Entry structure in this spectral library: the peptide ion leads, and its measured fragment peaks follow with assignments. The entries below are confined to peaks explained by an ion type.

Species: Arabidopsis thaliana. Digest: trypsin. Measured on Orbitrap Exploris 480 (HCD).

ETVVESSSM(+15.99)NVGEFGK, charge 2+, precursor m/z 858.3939
129.102[50] [y1-H2O];203.101[26] [a2];204.133[40] [y2]
213.085[90] [b2-H2O];229.117[45] [int(VE)];231.097[51] [b2]
312.152[100] [b3-H2O];330.165[52] [b3];351.201[44] [y3]
537.265[49] [y5];636.338[25] [y6];920.443[29] [y9-CH4SO]
1094.509[42] [y11-CH4SO];1158.515[45] [y11];1287.550[69] [y12]
1386.615[47] [y13]
Assignment confidence: confident

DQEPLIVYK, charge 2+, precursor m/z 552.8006
129.102[100] [y1-H2O];130.086[30] [y1-NH3];136.075[37] [Imm-Y]
147.112[62] [y1];216.097[11] [a2];226.082[22] [b2-H2O]
227.066[33] [b2-NH3];244.092[95] [b2];310.174[27] [y2]
324.228[39] [int(PLI)];409.244[40] [y3];423.297[16] [int(PLIV)]
522.324[11] [y4];732.466[70] [y6];843.489[13] [y7-H2O]
861.508[17] [y7]
Assignment confidence: confident

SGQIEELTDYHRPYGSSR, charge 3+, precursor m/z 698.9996
136.075[30] [Imm-Y];145.060[14] [b2];175.118[38] [y1]
186.086[14] [int(GQ)];273.118[36] [b3];561.775[24] [y9 2+]
666.322[20] [y6];669.814[20] [y11 2+];726.349[32] [y12 2+]
790.873[38] [y13 2+];846.384[13] [y14-H2O 2+];846.887[20] [y14-NH3 2+]
855.395[100] [y14 2+];903.429[11] [y15-NH3 2+];911.929[35] [y15 2+]
Assignment confidence: confident

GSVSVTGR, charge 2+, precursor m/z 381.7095
158.091[11] [y1-NH3];175.119[70] [y1];226.117[18] [b3-H2O]
316.162[8] [y3-NH3];333.190[32] [y3];432.253[23] [y4]
519.287[100] [y5];618.356[12] [y6]
Assignment confidence: confident

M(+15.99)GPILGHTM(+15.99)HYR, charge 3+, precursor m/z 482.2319
136.075[100] [Imm-Y];141.065[18] [b2-CH4SO];175.118[76] [y1]
177.069[27] [a2];205.063[23] [b2];338.185[18] [y2]
427.208[28] [y7-CH4SO 2+];459.205[25] [y7 2+];460.896[28] [prec-CH4SO 3+]
475.243[30] [y3];515.748[41] [y8 2+];558.278[20] [y4-CH4SO]
659.324[42] [y5-CH4SO];723.321[25] [y5];917.408[23] [y7]
Assignment confidence: confident